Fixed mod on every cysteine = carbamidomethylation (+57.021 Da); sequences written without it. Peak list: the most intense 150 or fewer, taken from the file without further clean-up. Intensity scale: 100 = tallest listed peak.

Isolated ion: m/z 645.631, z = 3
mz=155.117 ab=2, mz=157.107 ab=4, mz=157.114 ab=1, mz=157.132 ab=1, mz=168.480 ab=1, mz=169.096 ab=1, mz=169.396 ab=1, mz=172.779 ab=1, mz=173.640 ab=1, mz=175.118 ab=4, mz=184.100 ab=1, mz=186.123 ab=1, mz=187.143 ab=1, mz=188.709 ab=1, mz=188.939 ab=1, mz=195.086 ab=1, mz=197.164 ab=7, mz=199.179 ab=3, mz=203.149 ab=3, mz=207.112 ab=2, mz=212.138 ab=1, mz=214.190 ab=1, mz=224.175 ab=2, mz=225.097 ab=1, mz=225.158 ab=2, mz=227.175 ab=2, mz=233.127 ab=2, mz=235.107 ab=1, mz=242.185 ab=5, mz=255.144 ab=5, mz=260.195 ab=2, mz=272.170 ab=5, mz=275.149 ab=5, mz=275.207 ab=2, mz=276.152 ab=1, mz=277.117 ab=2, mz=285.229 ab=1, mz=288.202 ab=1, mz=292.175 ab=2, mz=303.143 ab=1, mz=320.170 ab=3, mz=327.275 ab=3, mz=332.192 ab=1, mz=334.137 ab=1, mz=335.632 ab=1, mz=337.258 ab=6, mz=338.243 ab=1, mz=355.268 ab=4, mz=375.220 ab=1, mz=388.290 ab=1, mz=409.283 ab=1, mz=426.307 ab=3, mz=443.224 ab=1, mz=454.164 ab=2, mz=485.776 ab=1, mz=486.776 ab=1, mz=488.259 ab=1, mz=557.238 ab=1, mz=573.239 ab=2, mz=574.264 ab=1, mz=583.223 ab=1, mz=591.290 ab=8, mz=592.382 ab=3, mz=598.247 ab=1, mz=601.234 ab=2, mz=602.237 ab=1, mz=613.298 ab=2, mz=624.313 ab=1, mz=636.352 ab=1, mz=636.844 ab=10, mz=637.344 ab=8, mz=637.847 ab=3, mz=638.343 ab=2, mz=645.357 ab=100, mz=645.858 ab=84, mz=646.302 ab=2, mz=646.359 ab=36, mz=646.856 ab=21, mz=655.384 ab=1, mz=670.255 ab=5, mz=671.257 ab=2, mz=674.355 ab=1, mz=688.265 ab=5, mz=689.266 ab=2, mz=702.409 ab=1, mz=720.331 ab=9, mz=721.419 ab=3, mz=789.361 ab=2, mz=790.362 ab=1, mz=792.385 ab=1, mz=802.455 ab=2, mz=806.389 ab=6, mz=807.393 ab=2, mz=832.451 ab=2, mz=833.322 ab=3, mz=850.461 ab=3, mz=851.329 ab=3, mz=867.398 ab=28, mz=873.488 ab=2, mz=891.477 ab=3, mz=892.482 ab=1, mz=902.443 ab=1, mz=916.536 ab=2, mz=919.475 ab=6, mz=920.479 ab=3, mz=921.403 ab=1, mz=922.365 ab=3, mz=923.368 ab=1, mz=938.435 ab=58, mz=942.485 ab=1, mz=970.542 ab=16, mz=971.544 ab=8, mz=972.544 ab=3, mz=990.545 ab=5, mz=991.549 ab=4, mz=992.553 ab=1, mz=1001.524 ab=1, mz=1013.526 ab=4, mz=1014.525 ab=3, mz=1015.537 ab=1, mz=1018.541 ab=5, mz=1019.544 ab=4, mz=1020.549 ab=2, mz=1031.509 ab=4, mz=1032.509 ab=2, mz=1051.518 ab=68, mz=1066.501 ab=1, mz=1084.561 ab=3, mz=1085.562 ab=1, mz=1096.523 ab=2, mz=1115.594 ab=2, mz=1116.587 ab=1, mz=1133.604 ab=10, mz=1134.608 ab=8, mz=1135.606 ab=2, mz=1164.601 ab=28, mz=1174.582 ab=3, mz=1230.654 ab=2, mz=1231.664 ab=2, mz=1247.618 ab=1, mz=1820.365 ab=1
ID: HSGN[+0.9840]GFSYAYEEGFLKK
How sure: 85%
Chemical formula: C89H123N21O28
Calculated monoisotopic mass: 1933.8846 Da
Protein: Arginase/agmatinase/formiminoglutamase (Fjoh_4572, A5FB51)
Residues: 191-207
Protein's organism: Flavobacterium johnsoniae
Measured neutral mass: 1933.871 Da
Peaks accounted for:
* 225.097 = b2
* 275.207 = y2
* 335.632 = b7-18(2+)
* 388.290 = y3
* 454.164 = b5
* 573.239 = a6
* 583.223 = b6-18
* 592.382 = y5
* 601.234 = b6
* 602.237 = b6 M+1
* 624.313 = y10(2+)
* 670.255 = b7-18
* 671.257 = b7-18 M+1
* 688.265 = b7
* 689.266 = b7 M+1
* 721.419 = y6
* 832.451 = y7-18
* 833.322 = b8-18
* 850.461 = y7
* 851.329 = b8
* 922.365 = b9
* 923.368 = b9 M+1
* 1013.526 = y8
* 1014.525 = y8 M+1
* 1015.537 = y8 M+2
* 1084.561 = y9
* 1085.562 = y9 M+1
* 1247.618 = y10

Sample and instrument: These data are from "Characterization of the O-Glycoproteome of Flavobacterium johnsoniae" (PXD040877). This one is from Flavobacterium johnsoniae UW101. Recorded for this sample: strain: UW101; material: soluble fraction; extract: SDS-PAGE gel bands, trypsin digest. Enzymatic digestion was performed using trypsin. Which instrument? Orbitrap Fusion Lumos.